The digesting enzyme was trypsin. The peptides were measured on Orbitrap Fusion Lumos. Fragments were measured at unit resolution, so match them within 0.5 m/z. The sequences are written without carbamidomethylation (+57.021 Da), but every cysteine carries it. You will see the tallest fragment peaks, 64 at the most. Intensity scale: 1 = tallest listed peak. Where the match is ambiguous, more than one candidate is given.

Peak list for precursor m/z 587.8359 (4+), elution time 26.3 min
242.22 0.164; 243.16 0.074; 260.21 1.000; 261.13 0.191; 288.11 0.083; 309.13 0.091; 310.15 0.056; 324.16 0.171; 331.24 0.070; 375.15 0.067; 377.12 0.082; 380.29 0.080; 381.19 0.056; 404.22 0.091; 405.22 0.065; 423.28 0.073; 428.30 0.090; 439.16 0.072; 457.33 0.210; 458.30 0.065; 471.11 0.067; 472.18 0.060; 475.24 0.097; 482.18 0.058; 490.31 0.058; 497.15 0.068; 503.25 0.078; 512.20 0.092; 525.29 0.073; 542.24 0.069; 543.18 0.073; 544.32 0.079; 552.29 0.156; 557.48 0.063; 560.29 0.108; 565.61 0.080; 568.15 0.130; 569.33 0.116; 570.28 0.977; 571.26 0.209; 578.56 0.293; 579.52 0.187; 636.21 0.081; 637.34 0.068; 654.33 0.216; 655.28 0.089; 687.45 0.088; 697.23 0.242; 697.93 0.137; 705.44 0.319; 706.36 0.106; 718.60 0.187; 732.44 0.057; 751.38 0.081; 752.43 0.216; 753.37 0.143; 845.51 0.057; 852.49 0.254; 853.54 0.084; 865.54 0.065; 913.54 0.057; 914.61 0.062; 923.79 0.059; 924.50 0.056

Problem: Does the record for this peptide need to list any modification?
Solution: None to report.

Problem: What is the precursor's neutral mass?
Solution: 2347.314 Da, where the mass equals 4 times (m/z − 1.00728).

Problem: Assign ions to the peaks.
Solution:
y2 +IK: 260.21
y3 +D: 375.15
y4 +K: 503.25
y6 +AL: 687.45
y8 +PE: 913.54
y8(2+): 457.33
b12(2+): 718.60
y2-H2O: 242.22
y10-H2O(2+) or y10-NH3(2+): 570.28
b15(3+) or y10(2+): 578.56
b18(3+) or y18(3+): 697.23

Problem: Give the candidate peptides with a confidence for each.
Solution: YPLKEIVVIHQDPEALKDIK, 99%

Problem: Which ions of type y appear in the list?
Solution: y2, y3, y4, y6 and y8.

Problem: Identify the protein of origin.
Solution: Isoleucine--tRNA ligase, cytoplasmic (IARS1, P41252), residues 845 to 864.

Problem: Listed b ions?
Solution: b12.